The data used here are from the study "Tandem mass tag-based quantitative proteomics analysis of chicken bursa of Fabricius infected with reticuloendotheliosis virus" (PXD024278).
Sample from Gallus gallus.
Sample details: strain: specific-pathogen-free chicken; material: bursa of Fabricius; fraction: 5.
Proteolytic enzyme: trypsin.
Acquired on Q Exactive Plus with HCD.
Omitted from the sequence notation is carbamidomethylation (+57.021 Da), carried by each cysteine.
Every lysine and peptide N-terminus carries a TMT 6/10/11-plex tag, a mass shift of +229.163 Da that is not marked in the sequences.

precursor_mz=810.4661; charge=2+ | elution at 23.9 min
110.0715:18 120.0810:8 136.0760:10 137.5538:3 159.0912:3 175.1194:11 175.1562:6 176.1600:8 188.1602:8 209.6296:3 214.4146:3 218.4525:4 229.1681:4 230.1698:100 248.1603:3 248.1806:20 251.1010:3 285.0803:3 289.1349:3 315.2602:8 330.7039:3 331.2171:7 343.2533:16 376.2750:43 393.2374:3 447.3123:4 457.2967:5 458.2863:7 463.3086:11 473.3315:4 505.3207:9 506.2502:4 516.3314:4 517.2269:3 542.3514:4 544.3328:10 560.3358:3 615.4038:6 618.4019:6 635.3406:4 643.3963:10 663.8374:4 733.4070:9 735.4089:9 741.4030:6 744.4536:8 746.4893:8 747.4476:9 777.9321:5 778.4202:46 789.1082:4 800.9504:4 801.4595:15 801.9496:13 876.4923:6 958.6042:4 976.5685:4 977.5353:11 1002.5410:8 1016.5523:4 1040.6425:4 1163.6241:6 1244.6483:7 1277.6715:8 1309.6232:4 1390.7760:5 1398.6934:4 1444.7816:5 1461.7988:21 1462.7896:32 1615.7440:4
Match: LNSVTEEIEK
ID confidence: 99%
Chemical formula: C65[13C]8H124N14[15N]2O24
Error: -0.4 ppm
Explained intensity: 46%
Stretches of unproven order: none
Ion assignments: 376.28: y1; 505.32: y2; 618.40: y3; 747.45: y4; 876.49: y5; 977.54: y6; 1163.62: y8; 1277.67: y9; 343.25: b1; 457.30: b2; 544.33: b3; 643.40: b4; 744.45: b5; 1002.54: b7; 1244.65: b9; 315.26: a1; 516.33: a3; 615.40: a4; 801.46: prec-H2O++; 801.95: prec-NH3++; 230.17: whole tag